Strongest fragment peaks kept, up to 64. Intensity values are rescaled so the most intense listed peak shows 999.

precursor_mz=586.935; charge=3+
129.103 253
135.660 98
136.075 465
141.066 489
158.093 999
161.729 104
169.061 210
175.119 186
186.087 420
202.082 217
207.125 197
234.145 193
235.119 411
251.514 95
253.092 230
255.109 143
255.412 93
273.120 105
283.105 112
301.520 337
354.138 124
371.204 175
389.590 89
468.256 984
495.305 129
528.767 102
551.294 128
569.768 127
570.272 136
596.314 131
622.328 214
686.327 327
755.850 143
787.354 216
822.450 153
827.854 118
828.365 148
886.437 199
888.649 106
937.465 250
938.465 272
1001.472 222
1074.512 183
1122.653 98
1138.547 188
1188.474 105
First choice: NANSAYHDTVAM[Oxidation]PHSK - 98%
Elemental formula: C73H111N23O26S
Theoretical neutral mass: 1757.7791 Da
Explained intensity: 67%
Backbone bonds with an ion: 8 of 15
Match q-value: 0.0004
Measured neutral mass: 1757.783 Da
Assignments: a2 158.093 | y4 468.256 | imm. Y 136.075 | b2 186.087 | PH internal 235.119 | y6 686.327 | y1-18 129.103 | HD internal 253.092 | y9 1001.472 | NS internal 202.082 | y14^2+ 787.354 | y6-64 622.328 | b2-17 169.061 | y8 886.437 | PH-28 internal 207.125 | y2 234.145 | y3 371.204 | y8-64 822.450 | ANS-18 internal 255.109 | y10^2+ isotope 570.272 | y5-64 551.294 | y10^2+ 569.768 | HDT internal 354.138 | b3-17 283.105 | ANS internal 273.120

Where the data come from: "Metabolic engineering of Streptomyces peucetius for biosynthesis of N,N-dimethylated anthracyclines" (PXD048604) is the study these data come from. This sample is of Streptomyces peucetius subsp. caesius origin. The protein sample was treated with trypsin for digestion. Tandem mass spectra were obtained on Q Exactive HF by means of HCD fragmentation.